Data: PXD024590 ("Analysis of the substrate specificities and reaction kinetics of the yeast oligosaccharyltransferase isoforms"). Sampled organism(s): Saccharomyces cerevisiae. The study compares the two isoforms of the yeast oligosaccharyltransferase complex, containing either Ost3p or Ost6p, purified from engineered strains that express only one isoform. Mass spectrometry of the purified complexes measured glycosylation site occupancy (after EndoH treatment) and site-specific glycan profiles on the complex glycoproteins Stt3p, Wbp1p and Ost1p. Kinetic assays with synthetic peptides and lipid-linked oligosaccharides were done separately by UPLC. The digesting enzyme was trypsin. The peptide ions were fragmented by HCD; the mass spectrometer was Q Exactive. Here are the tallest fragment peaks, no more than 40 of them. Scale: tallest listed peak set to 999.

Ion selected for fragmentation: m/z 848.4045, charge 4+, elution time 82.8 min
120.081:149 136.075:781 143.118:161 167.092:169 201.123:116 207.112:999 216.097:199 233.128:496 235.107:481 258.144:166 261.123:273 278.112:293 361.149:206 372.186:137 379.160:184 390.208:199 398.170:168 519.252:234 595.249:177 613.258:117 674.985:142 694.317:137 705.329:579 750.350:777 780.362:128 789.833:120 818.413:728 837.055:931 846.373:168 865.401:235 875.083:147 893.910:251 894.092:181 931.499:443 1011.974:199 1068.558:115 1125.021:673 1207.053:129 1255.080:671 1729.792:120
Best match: SFYNTVGIPYPEH[Carbamidomethyl]VGMSEEQHLLWETNR
Est. probability: 0.25
Not ruled out: SFYNTVGIPYPEHVGMSEE[Carbamidomethyl]QHLLWETNR - 0.15; SFYNTVGIPYPEHVGMSE[Carbamidomethyl]EQHLLWETNR - 0.15; SFYNTVGIPYPEHVGM[Carbamidomethyl]SEEQHLLWETNR - 0.05; anything else - 0.40
The peaks do not settle the modification site.
Annotation, taking the likeliest candidate:
* 120.081 = F immonium
* 136.075 = Y immonium
* 201.123 = TV internal
* 207.112 = a2
* 216.097 = NT internal
* 233.128 = PY-CO internal
* 235.107 = b2
* 258.144 = TVG internal
* 261.123 = PY internal
* 278.112 = YN internal
* 361.149 = YNT-H2O internal
* 372.186 = NTVG internal
* 379.160 = YNT internal
* 390.208 = y3
* 398.170 = b3
* 519.252 = y4
* 595.249 = b5-H2O
* 613.258 = b5
* 674.985 = y16+++
* 694.317 = b6-H2O
* 705.329 = y5
* 750.350 = y18+++
* 780.362 = PYPEH[Carbamidomethyl]V internal
* 818.413 = y6
* 837.055 = y20+++
* 865.401 = y14++
* 931.499 = y7
* 1011.974 = y16++
* 1068.558 = y8
* 1125.021 = y18++
* 1255.080 = y20++
* 1729.792 = y14